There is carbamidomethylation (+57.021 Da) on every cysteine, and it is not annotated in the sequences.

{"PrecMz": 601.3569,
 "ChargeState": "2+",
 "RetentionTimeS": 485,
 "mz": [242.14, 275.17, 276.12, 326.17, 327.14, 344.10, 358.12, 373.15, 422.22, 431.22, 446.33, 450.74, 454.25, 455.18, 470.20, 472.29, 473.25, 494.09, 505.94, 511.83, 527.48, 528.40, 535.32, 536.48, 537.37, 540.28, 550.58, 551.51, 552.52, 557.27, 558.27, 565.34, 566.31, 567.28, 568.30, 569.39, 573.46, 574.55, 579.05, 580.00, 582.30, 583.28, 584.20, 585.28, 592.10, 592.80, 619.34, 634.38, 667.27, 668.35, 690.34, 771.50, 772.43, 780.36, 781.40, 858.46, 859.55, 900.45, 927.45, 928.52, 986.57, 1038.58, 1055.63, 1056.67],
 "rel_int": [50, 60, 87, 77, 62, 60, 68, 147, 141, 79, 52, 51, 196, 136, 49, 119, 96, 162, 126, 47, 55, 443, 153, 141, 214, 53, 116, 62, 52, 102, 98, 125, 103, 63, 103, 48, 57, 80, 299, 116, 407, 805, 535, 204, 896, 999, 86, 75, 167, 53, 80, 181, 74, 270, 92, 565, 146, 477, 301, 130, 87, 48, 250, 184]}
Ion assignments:
- 275.17: y2
- 422.22: y3
- 535.32: y4
- 634.38: y5
- 771.50: y6
- 858.46: y7
- 986.57: y8
- 344.10: b3
- 431.22: b4
- 568.30: b5
- 667.27: b6
- 780.36: b7
- 927.45: b8
- 1055.63: b9
- 528.40: b9++
- 326.17: b3-H2O
- 1038.58: b9-NH3
- 540.28: a5
- 592.10: p-H2O++
- 569.39: b5 M+1
- 668.35: b6 M+1
- 772.43: y6 M+1
- 781.40: b7 M+1
- 859.55: y7 M+1
- 928.52: b8 M+1
- 1056.67: b9 M+1
Peptide call: TNKSHVIFKK
Confidence: confident
Modified residues: none; Calculated mass: 1200.6979 Da; Mass error: +1.1 ppm; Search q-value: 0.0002; Observed mass: 1200.699 Da; Order not fixed by the main ion series: T1-N2

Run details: The sample was prepared from Rattus norvegicus. Conditions of this sample: strain: Brown Norway; material: retina. For digestion, trypsin was used. The mass spectrometer was LTQ Orbitrap Velos. Fragment tolerance: 0.5 m/z.